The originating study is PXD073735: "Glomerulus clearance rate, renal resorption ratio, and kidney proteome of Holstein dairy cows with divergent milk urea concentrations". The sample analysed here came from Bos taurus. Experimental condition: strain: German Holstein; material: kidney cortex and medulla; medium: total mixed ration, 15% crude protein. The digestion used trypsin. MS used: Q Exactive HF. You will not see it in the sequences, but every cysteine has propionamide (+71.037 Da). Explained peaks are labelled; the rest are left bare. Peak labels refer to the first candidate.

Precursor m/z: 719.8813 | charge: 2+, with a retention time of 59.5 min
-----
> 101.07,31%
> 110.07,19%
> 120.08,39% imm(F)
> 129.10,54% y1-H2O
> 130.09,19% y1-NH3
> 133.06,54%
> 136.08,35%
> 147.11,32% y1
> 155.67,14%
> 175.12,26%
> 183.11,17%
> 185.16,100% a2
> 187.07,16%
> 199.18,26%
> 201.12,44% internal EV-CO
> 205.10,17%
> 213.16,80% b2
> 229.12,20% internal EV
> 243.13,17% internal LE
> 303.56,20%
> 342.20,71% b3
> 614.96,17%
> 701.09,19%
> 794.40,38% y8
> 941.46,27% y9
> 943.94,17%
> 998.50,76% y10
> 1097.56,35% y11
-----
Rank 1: VLEVGFGM(+31.99)AIAATK
Assignment confidence: 35%
Precursor neutral mass: 1437.748 Da